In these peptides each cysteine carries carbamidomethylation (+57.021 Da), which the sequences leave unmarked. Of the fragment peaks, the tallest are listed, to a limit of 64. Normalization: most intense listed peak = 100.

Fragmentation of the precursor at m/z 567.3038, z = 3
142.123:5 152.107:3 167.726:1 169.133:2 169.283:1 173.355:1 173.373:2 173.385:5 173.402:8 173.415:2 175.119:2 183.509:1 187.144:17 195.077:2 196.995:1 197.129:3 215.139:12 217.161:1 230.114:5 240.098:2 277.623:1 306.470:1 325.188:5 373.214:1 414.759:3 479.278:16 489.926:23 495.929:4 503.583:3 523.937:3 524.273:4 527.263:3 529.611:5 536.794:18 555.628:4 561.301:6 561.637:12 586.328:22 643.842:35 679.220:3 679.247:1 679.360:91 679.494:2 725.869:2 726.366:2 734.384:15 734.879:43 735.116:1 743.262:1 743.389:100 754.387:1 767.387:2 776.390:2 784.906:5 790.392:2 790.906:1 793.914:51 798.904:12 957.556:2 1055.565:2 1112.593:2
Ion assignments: 175.12 y1, 414.76 y7++, 957.56 y8, 479.28 y8++, 536.79 y9++, 586.33 y10++, 643.84 y11++, 679.36 y12++, 743.39 y13++, 495.93 y13+++, 793.91 y14++, 529.61 y14+++, 215.14 b2, 734.38 y13-H2O++, 734.88 y13-NH3++, 784.91 y14-H2O++, 197.13 b2-H2O, 325.19 b3-H2O, 187.14 a2, 561.30 precursor-H2O+++, 230.11 internal TQ
Best candidate: LTQADVDEALAEIRR
Match confidence: very strong
Mods: none
Formula: C71H122N22O26
Theoretical neutral mass: 1698.8901 Da
Precursor mass error: -0.3 ppm
Intensity explained: 78%
Bonds covered: 9 of 14
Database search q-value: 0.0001
Protein match: Signal recognition particle protein (ffh, A0A0D8FVN2)
Protein's organism: Ferrimicrobium acidiphilum
Neutral mass: 1698.890 Da

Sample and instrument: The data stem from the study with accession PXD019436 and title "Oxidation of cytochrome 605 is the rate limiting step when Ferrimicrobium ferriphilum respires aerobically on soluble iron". The sample material stems from Ferrimicrobium acidiphilum DSM 19497. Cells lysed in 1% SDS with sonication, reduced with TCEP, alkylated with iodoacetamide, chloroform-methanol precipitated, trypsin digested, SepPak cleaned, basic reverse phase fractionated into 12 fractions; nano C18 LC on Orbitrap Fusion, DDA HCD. Sample conditions: run type: fraction series; strain: DSM 19497; material: cells; fraction: basic reverse phase fraction 09. Proteolysis: trypsin. Which instrument and fragmentation? Orbitrap Fusion and HCD.